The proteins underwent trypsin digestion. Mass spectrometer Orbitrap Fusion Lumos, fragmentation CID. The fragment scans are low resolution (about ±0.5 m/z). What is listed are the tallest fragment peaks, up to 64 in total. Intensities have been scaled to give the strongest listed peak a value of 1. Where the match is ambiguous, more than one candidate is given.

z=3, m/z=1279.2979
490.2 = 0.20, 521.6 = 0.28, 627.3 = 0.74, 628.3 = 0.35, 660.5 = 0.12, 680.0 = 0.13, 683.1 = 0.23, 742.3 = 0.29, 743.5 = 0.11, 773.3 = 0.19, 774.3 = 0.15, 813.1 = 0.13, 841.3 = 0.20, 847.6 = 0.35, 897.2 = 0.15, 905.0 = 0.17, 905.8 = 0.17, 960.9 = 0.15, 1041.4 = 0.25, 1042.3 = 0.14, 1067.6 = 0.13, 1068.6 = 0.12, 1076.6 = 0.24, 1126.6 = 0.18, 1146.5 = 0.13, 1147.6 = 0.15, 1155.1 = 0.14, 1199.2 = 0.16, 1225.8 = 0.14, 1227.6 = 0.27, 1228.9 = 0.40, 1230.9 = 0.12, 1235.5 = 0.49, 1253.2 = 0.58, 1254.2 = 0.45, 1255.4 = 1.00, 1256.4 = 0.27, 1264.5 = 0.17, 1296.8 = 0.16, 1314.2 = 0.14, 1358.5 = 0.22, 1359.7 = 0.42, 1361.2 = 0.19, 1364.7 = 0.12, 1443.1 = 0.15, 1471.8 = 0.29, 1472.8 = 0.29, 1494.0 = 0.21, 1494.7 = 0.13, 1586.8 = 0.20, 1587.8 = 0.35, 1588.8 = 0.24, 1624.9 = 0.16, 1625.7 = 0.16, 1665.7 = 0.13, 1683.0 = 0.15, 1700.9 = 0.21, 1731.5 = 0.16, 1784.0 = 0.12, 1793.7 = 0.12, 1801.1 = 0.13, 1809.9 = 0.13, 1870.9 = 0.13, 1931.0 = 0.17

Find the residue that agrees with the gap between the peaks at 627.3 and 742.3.
Gap of 115.0 observed, consistent with residue mass 115.0 for aspartate (D).

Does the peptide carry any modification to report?
Yes. Modification list: a TMT 6/10/11-plex tag on the N-terminus, phosphorylation on S18 and a TMT 6/10/11-plex tag on K30.

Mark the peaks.
y2 490.2
y3 627.3
y4 742.3
y5 841.3
y7 1041.4
y12 2+ 813.1
y28 2+ 1683.0
b5 773.3
b9 1146.5
b11 1358.5
b12 1471.8
b13 1586.8
b15 1801.1
y9-H2O 1235.5
y10-NH3 1364.7
y13-H3PO4 2+ 847.6
y14-H3PO4 2+ 905.0
y17-H3PO4 2+ 1076.6
y24-H2O 2+ 1494.7
b10-H2O 1227.6
b28-H3PO4 2+ or y12 1624.9
y3 iso1 628.3
y4 iso1 743.5
y7 iso1 1042.3
b12 iso1 1472.8

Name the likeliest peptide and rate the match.
[+229.1629]-IETSIGQSTVIIDLTEDS[+79.9663]NEQPDSLVDHNK[+229.1629], probability 95%

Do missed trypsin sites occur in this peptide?
There are none.

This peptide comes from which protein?
Chromatin assembly factor 1 subunit A (CHAF1A, Q13111), residues 106 to 135.

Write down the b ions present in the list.
b5, b9, b11, b12, b13 and b15.

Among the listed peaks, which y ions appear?
y2, y3, y4, y5, y7, y12 and y28.